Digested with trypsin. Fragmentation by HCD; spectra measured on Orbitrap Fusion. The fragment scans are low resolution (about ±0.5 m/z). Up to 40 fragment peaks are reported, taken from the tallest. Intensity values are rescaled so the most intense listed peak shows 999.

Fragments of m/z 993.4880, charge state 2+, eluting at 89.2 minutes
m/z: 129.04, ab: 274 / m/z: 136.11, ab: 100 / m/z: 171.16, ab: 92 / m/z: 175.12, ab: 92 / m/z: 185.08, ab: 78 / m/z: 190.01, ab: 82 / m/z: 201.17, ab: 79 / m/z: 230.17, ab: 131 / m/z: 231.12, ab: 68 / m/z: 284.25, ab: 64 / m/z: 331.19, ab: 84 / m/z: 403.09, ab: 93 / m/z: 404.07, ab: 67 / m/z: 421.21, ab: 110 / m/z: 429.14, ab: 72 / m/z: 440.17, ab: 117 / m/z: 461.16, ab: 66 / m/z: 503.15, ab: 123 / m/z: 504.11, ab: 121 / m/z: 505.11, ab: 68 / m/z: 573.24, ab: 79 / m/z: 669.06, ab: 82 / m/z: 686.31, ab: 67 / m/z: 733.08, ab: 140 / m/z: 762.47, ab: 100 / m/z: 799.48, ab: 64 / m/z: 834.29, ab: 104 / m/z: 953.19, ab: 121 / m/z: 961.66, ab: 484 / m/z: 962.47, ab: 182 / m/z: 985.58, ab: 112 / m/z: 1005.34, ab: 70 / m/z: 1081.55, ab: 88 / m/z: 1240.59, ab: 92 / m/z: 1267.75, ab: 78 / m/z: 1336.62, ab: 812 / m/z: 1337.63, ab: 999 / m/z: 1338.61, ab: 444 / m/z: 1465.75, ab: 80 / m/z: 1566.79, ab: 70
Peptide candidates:
#1 [Carbamyl]-M[Oxidation]ETTKPSFQDVLEFVR - 35%
Fragment assignments:
m/z: 129.04, ab: 274, id: ? / m/z: 136.11, ab: 100, id: ? / m/z: 171.16, ab: 92, id: ? / m/z: 175.12, ab: 92, id: y1 / m/z: 185.08, ab: 78, id: ? / m/z: 190.01, ab: 82, id: ? / m/z: 201.17, ab: 79, id: ? / m/z: 230.17, ab: 131, id: ? / m/z: 231.12, ab: 68, id: ? / m/z: 284.25, ab: 64, id: ? / m/z: 331.19, ab: 84, id: ? / m/z: 403.09, ab: 93, id: b3-H2O / m/z: 404.07, ab: 67, id: ? / m/z: 421.21, ab: 110, id: y3 or b3 / m/z: 429.14, ab: 72, id: ? / m/z: 440.17, ab: 117, id: ? / m/z: 461.16, ab: 66, id: ? / m/z: 503.15, ab: 123, id: y8^2 / m/z: 504.11, ab: 121, id: ? / m/z: 505.11, ab: 68, id: ? / m/z: 573.24, ab: 79, id: ? / m/z: 669.06, ab: 82, id: y11^2 / m/z: 686.31, ab: 67, id: ? / m/z: 733.08, ab: 140, id: y12^2 / m/z: 762.47, ab: 100, id: y6 / m/z: 799.48, ab: 64, id: ? / m/z: 834.29, ab: 104, id: b7 / m/z: 953.19, ab: 121, id: ? / m/z: 961.66, ab: 484, id: ? / m/z: 962.47, ab: 182, id: ? / m/z: 985.58, ab: 112, id: ? / m/z: 1005.34, ab: 70, id: ? / m/z: 1081.55, ab: 88, id: a9 / m/z: 1240.59, ab: 92, id: ? / m/z: 1267.75, ab: 78, id: ? / m/z: 1336.62, ab: 812, id: y11 / m/z: 1337.63, ab: 999, id: ? / m/z: 1338.61, ab: 444, id: ? / m/z: 1465.75, ab: 80, id: ? / m/z: 1566.79, ab: 70, id: ?